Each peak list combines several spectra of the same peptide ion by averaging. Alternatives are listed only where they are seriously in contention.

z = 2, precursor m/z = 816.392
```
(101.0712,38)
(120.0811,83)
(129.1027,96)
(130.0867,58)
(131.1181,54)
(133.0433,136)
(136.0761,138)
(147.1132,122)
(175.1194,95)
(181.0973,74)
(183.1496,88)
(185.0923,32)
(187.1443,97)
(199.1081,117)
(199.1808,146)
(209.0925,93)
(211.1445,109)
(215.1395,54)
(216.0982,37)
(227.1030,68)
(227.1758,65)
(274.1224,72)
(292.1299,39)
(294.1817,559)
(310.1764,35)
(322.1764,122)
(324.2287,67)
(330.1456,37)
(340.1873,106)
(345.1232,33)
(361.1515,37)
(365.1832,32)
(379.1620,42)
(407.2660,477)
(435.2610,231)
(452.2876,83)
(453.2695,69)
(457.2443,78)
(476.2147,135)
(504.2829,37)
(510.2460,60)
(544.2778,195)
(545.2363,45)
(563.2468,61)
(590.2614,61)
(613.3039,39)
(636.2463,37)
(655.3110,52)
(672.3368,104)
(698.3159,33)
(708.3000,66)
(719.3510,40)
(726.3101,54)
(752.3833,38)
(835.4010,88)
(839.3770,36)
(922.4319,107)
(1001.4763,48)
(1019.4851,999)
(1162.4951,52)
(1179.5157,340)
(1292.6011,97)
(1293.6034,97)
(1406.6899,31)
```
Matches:
#1 EPLLC[Carbamidomethyl]PSYQSYFK | 99%
Modified residues: carbamidomethylation on C5
Calculated monoisotopic mass: 1630.7701 Da
Intensity explained: 80%
Bonds covered: 11 of 12
Residues the ladder does not order: E1-P2
Annotated peaks:
```
(101.0712,38) (Imm-Q)
(120.0811,83) (Imm-F)
(129.1027,96) (y1-H2O)
(130.0867,58) (y1-NH3)
(131.1181,54) (none)
(133.0433,136) (Imm-C(cam))
(136.0761,138) (Imm-Y)
(147.1132,122) (y1)
(175.1194,95) (none)
(181.0973,74) (none)
(183.1496,88) (int. PL-CO)
(185.0923,32) (int. PS)
(187.1443,97) (none)
(199.1081,117) (a2)
(199.1808,146) (int. LL-CO)
(209.0925,93) (b2-H2O)
(211.1445,109) (int. PL)
(215.1395,54) (none)
(216.0982,37) (int. QS)
(227.1030,68) (b2)
(227.1758,65) (int. LL)
(274.1224,72) (int. LC[Carbamidomethyl])
(292.1299,39) (int. YQ)
(294.1817,559) (y2)
(310.1764,35) (none)
(322.1764,122) (b3-H2O)
(324.2287,67) (int. PLL)
(330.1456,37) (none)
(340.1873,106) (b3)
(345.1232,33) (int. C[Carbamidomethyl]PS)
(361.1515,37) (int. SYQ-H2O)
(365.1832,32) (none)
(379.1620,42) (int. SYQ)
(407.2660,477) (none)
(435.2610,231) (b4-H2O)
(452.2876,83) (none)
(453.2695,69) (b4)
(457.2443,78) (y3)
(476.2147,135) (int. PSYQ)
(504.2829,37) (none)
(510.2460,60) (y8 2+)
(544.2778,195) (y4)
(545.2363,45) (none)
(563.2468,61) (int. PSYQS)
(590.2614,61) (y9 2+)
(613.3039,39) (b5)
(636.2463,37) (none)
(655.3110,52) (y5-NH3)
(672.3368,104) (y5)
(698.3159,33) (none)
(708.3000,66) (none)
(719.3510,40) (none)
(726.3101,54) (int. PSYQSY)
(752.3833,38) (none)
(835.4010,88) (y6)
(839.3770,36) (none)
(922.4319,107) (y7)
(1001.4763,48) (y8-H2O)
(1019.4851,999) (y8)
(1162.4951,52) (y9-NH3)
(1179.5157,340) (y9)
(1292.6011,97) (y10)
(1293.6034,97) (y10 iso1)
(1406.6899,31) (none)
```

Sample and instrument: This sample is of Homo sapiens origin. The peptide ions were fragmented by HCD.